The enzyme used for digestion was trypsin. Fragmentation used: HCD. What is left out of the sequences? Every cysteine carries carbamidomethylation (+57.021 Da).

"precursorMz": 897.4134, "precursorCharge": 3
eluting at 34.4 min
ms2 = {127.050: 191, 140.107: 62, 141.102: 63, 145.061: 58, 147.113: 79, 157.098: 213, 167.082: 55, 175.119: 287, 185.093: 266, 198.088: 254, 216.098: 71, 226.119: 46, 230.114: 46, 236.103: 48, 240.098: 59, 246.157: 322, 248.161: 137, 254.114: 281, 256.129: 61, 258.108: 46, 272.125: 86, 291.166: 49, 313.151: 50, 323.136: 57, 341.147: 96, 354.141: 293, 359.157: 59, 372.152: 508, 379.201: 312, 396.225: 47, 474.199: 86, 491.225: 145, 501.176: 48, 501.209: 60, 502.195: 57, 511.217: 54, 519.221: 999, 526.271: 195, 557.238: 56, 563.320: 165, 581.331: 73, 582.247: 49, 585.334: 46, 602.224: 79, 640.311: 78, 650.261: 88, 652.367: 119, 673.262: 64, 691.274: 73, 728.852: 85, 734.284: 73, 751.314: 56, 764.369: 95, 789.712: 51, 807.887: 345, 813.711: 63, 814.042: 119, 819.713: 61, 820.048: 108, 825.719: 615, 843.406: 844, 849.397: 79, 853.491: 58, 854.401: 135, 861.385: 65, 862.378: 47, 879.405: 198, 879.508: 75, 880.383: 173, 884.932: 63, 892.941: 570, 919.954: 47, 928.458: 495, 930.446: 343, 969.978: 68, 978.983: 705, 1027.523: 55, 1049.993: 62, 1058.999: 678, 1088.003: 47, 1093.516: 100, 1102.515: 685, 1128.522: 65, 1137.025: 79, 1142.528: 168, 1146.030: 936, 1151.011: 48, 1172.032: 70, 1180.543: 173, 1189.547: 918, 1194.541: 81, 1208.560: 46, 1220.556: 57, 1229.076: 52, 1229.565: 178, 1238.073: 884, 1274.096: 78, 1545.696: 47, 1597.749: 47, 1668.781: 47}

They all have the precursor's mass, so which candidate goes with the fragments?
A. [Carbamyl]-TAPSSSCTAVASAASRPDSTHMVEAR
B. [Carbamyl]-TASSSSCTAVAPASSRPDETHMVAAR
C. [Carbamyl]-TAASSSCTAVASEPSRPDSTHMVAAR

The answer is A.

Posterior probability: 0.98
Explained peaks:
175.119,y1 +R
246.157,y2 +A
930.446,y8
1142.528,y10 +PD
728.852,y13(2+) +ASR
764.369,y14(2+) +A
807.887,y15(2+) +S
892.941,y17(2+) +VA
928.458,y18(2+) +A
978.983,y19(2+) +T
1058.999,y20(2+) +C
1102.515,y21(2+) +S
1146.030,y22(2+) +S
1189.547,y23(2+) +S
1238.073,y24(2+) +P
825.719,y24(3+)
849.397,y25(3+) +A
145.061,b1 +[Carbamyl]-T
216.098,b2 +A
313.151,b3 +P
734.284,b7
1597.749,y15-17
1668.781,y16-17
919.954,y18-17(2+)
969.978,y19-18(2+)
1049.993,y20-18(2+)
1093.516,y21-18(2+)
1137.025,y22-18(2+)
1180.543,y23-18(2+)
1229.076,y24-18(2+)
1229.565,y24-17(2+)
198.088,b2-18
157.098,internal-PS-28
167.082,internal-PS-18
185.093,internal-PS
230.114,internal-ASA
254.114,internal-PSS-18
256.129,internal-APS
272.125,internal-PSS
359.157,internal-PSSS